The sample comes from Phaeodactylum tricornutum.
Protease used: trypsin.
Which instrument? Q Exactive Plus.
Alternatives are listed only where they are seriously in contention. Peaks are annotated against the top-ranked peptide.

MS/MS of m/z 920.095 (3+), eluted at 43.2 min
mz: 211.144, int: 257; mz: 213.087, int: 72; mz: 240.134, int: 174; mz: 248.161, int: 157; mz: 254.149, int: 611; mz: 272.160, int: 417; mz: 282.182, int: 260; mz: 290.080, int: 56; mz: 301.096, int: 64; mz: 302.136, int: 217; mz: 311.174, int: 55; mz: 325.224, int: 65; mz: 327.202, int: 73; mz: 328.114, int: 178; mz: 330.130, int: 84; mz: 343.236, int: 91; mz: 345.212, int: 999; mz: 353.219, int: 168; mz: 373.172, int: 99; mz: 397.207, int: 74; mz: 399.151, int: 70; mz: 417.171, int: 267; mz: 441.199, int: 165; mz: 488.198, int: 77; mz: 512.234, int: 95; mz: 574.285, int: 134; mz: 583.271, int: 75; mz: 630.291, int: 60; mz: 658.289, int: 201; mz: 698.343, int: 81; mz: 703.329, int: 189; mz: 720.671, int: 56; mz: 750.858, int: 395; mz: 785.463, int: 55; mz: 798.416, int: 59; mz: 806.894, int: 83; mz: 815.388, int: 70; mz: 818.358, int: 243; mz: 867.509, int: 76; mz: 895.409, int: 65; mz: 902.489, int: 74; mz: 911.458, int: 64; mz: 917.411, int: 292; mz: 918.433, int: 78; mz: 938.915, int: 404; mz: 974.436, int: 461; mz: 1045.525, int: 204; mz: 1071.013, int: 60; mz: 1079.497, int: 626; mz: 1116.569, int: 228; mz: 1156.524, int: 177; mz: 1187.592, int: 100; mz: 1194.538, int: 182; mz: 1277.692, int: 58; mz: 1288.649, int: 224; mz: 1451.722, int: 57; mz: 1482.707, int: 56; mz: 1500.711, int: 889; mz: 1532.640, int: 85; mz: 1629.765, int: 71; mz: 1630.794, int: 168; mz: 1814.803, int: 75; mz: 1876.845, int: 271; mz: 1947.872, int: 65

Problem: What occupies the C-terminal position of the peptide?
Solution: K (lysine).

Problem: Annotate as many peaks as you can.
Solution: 248.161 is y2; 345.212 is y3; 574.285 is y5; 703.329 is y6; 818.358 is y7; 917.411 is y8; 1045.525 is y9; 1116.569 is y10; 1187.592 is y11; 1288.649 is y12; 1500.711 is y14; 750.858 is y14^2; 1629.765 is y15; 815.388 is y15^2; 895.409 is y16^2; 1876.845 is y17; 938.915 is y17^2; 1947.872 is y18; 974.436 is y18^2; 1079.497 is y20^2; 1194.538 is y22^2; 272.160 is b3; 698.343 is b7; 327.202 is y3-H2O; 1482.707 is y14-H2O; 254.149 is b3-H2O; 353.219 is b4-H2O; 583.271 is b6-H2O; 211.144 is internal PL; 213.087 is internal DP; 282.182 is internal PLA; 290.080 is internal C(cam)E; 302.136 is internal SVD; 328.114 is internal DDP; 330.130 is internal VDD; 373.172 is internal ASVD; 397.207 is internal DPLA; 441.199 is internal DDPL; 658.289 is internal PLASC(cam)E

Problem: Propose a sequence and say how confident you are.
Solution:
- IASVDDPLASC(cam)EPDTAAKVDENDPTK (99%)

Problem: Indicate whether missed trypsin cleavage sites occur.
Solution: The peptide has 1, after K18.

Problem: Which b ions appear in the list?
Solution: b3 and b7.

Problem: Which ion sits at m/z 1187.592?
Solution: At m/z 1187.592: y11, corresponding to the last 11 residues (AAKVDENDPTK), charge 1+.

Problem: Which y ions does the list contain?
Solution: y2, y3, y5, y6, y7, y8, y9, y10, y11, y12, y14, y15, y16, y17, y18, y20 and y22.